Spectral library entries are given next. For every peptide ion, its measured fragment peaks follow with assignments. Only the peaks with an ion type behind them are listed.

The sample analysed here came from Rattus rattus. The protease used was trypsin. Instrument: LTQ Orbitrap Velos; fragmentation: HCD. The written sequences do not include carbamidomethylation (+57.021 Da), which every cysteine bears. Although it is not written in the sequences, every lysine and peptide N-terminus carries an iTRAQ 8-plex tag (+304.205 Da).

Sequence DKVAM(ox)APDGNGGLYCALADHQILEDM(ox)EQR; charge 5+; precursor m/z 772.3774
110.071	11	imm. H
133.043	7	imm. C(cam)
136.076	100	imm. Y
175.118	11	y1
204.080	8	int. CA-CO
213.087	9	int. PD
232.075	11	int. CA
266.123	7	int. HQ
303.177	18	y2
305.212	6	cleaved tag
324.101	10	int. YC
345.158	10	int. CAL
384.153	6	int. PDGN
420.237	27	b1
426.770	25	b2 2+
476.304	43	b3 2+
511.823	48	b4 2+
515.255	16	y4-CH4SO
585.341	54	b5 2+
620.860	65	b6 2+
630.279	11	y5-CH4SO
657.812	6	y10 2+
694.277	15	y5
726.901	23	b8 2+
755.407	6	b9 2+
759.329	18	y6-CH4SO
810.897	11	y14-CH4SO 2+
812.432	6	b10 2+
812.938	9	b10 2+ M+1
823.327	21	y6
840.940	13	b11 2+
842.896	9	y14 2+
843.405	17	y14 2+ M+1
860.450	6	b12-H2O 2+
860.945	27	b12-NH3 2+
869.453	51	b12 2+
872.405	23	y7-CH4SO
890.925	10	y15-CH4SO 2+
917.484	10	b13-NH3 2+
922.912	11	y15 2+
923.418	21	y15 2+ M+1
925.993	11	b13 2+
936.411	26	y7
951.596	7	b3
985.496	20	y8-CH4SO
1004.442	8	y16 2+
1004.950	17	y16 2+ M+1
1049.493	15	y8
1113.557	9	y9-CH4SO
1114.561	9	b16-NH3 2+
Confidence: 99%